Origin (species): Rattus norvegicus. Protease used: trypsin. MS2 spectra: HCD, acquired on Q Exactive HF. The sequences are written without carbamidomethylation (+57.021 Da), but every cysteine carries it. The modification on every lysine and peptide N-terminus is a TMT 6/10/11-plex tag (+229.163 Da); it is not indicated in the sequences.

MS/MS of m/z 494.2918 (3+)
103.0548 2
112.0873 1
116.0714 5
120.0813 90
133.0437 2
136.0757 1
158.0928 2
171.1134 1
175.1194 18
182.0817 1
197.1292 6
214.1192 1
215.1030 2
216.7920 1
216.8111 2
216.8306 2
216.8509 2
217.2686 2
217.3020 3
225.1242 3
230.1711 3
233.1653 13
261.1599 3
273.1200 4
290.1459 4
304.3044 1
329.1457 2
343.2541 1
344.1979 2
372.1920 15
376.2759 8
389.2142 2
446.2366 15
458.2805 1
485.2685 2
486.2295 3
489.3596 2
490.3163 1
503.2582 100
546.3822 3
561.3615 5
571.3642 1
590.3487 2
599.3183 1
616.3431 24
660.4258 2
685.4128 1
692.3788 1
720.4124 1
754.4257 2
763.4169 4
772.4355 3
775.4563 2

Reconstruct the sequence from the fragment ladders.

The neutral mass of the precursor (m/z 494.2918, 3+) is 1479.854 Da.

The y-ion series, read from the C-terminus, with a start of 19.018 (water plus a proton):
y1 376.2759: +357.2581 = K(+229.16)
y2 489.3596: +113.0837 = L/I
y3 546.3822: +57.0226 = G
The gap from the last y ion to the whole peptide (MH+) is 934.48, which corresponds to a stretch that the mass alone does not identify

From the N-terminus, the b series, with one proton (1.007) as its origin:
b1 343.2541: +342.2468 = L/I with the terminal +229.16
b3 561.3615: +218.1074 = a gap (could be A + F, in either order)
b4 660.4258: +99.0643 = V
b5 775.4563: +115.0305 = D

From b 775.4563, y 546.3822 and the neutral mass: 160.03 = C(+57.02)

Result: L[218.1074 Da]VDCGLK, incomplete where a mass is shown. L = Leu or Ile.

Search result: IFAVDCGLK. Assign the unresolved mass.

218.1074 Da is FA, whose residues add up to 218.106.
Whole peptide: calculated 1479.853 Da, measured 1479.854.

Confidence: 0.99
Annotation: 120.08 Imm-F; 376.28 y1; 561.36 b3; 230.17 cleaved tag; 546.38 y3; 133.04 Imm-C(cam); 775.46 b5; 489.36 y2; 660.43 b4; 343.25 b1